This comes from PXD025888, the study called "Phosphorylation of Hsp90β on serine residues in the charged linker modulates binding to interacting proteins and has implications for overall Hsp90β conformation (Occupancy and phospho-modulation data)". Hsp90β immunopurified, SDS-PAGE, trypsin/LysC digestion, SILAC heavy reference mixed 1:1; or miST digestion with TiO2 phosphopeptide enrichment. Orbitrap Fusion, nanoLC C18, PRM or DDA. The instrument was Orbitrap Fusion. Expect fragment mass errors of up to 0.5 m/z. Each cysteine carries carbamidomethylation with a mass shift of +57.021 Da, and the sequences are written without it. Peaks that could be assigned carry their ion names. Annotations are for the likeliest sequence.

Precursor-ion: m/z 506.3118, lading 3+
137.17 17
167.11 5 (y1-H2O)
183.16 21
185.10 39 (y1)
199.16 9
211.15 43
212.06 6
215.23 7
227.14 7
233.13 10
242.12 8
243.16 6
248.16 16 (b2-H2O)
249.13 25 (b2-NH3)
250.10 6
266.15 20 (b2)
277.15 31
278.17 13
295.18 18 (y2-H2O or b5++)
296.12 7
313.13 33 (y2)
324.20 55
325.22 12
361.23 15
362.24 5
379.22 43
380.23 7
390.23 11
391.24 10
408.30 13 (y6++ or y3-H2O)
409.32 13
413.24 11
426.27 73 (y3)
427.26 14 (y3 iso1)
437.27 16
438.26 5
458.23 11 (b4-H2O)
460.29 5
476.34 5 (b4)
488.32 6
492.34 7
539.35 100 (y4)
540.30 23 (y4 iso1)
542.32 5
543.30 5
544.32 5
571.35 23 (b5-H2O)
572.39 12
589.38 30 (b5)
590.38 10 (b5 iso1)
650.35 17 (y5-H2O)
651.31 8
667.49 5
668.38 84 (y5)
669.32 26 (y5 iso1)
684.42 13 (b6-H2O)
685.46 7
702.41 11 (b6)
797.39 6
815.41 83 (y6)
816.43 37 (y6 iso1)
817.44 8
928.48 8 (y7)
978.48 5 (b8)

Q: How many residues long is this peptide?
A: Number of residues: 12.

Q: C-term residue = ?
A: Arginine, written R.

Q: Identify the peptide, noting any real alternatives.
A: EK[Label:13C(6)15N(2)]PLLIFEILQR[Label:13C(6)15N(4)] (0.95)

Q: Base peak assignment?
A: The ion y4 accounts for m/z 539.35: the last 4 residues (ILQR), charge 1+.